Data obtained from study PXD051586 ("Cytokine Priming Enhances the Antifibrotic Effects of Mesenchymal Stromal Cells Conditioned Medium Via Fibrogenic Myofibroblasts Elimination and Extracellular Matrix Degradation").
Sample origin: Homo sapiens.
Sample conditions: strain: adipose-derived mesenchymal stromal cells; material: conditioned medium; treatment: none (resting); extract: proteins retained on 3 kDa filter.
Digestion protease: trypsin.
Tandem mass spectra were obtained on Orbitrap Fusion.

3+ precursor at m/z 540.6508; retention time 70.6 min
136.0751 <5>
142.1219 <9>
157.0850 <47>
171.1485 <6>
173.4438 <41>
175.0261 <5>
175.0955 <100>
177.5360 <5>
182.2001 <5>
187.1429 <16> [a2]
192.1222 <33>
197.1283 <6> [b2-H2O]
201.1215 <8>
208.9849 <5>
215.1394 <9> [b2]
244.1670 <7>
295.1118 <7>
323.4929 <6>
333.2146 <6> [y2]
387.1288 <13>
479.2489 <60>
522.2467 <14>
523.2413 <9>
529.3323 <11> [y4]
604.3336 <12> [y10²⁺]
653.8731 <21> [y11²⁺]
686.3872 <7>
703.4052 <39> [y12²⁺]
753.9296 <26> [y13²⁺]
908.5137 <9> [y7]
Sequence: ITVVDALHEIPVK(cm)K
Estimated confidence: 0.60
Could also be: ITVVDALHEIPVKK(cm) [0.15]
Observed mass: 1618.931 Da